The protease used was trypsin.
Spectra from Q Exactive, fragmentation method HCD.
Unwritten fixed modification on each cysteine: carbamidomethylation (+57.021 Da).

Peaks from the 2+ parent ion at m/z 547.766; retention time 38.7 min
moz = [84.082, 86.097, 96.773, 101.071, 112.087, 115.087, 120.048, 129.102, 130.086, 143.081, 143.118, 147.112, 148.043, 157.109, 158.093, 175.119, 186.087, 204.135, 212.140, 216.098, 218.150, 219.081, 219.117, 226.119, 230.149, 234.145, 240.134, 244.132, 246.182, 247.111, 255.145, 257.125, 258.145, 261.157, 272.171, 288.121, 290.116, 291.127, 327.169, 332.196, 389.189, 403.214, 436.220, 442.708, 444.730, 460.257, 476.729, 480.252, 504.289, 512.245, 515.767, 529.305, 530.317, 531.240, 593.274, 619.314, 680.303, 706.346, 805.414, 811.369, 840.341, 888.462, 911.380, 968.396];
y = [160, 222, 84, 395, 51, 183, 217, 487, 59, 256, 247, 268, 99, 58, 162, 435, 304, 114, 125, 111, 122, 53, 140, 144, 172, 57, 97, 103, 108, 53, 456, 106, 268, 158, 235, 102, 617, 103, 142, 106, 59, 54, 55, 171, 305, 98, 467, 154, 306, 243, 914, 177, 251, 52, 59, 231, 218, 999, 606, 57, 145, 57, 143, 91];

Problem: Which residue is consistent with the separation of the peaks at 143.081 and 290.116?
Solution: The residue mass of methionine (M) with oxidation is 147.035, which matches the gap of 147.035.

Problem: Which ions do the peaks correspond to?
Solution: y1 = 175.119; y4 = 504.289; y5 = 619.314; y6 = 706.346; y7 = 805.414; y7^2 = 403.214; y8^2 = 476.729; y9^2 = 512.245; b2 = 143.081; b3 = 290.116; b4 = 389.189; y1-H2O = 157.109; y1-NH3 = 158.093; y8-CH4SO^2 = 444.730; b3-CH4SO = 226.119; a2 = 115.087; parent-CH4SO^2 = 515.767; imm K-NH3 = 84.082; imm R-NH3 = 112.087

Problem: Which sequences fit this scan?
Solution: AAM(ox)VSDSNKR
Certainty: very strong

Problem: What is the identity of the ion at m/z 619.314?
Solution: At m/z 619.314 the ion is y5, which denotes the last 5 residues (DSNKR), charge 1+.